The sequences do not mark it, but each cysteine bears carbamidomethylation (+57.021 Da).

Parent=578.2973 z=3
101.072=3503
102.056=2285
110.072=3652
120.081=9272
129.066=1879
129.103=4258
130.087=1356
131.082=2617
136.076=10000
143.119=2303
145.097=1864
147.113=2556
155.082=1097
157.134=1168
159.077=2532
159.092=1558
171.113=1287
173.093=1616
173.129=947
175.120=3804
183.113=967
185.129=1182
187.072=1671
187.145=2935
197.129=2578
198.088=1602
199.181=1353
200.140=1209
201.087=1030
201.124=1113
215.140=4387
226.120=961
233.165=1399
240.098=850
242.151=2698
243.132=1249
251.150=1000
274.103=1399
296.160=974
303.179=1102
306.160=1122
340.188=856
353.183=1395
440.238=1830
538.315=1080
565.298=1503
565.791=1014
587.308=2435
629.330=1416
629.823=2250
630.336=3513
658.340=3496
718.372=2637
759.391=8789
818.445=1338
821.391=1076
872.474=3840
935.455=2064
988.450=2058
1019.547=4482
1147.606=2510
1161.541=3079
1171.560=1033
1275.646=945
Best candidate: ASGELQQFLTAFHQR
Posterior probability: 0.99
Lower-ranked matches: -
Modifications: none
Calculated monoisotopic mass: 1731.8693 Da
Share of listed intensity explained: 57%
Bonds covered: 10 of 14
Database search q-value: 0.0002
From protein: Transmembrane protein (Tb07.30D13.470, Q57TW9)
Protein's organism: Trypanosoma brucei
Neutral mass: 1731.870 Da
Stretches of unproven order: A1-S2, G3-Q6
Interpreted peaks: {"imm. Q": 101.07, "imm. E": 102.06, "imm. H": 110.07, "imm. F": 120.08, "a2": 131.08, "int. TA-CO": 145.10, "int. TA-H2O": 155.08, "b2": 159.08, "int. TA": 173.09, "y1": 175.12, "int. GE": 187.07, "int. LT-CO": 187.15, "int. LT-H2O": 197.13, "b3-H2O": 198.09, "int. LT": 215.14, "int. LQ": 242.15, "int. SGE": 274.10, "y2": 303.18, "y3": 440.24, "y9-H2O++": 565.30, "y9-NH3++": 565.79, "y4": 587.31, "y10-H2O++": 629.33, "y10-NH3++": 629.82, "y5": 658.34, "y6": 759.39, "y7": 872.47, "y8": 1019.55, "y9": 1147.61}

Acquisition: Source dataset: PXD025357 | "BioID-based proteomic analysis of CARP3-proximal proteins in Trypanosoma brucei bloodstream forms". Taxon: Trypanosoma brucei. Conditions of this sample: material: cells; time: bloodstream form. Protease used: trypsin. Instrument used: Q Exactive. These are deconvoluted peaks, so an ion of higher charge, the precursor included, can appear at its 1+ m/z.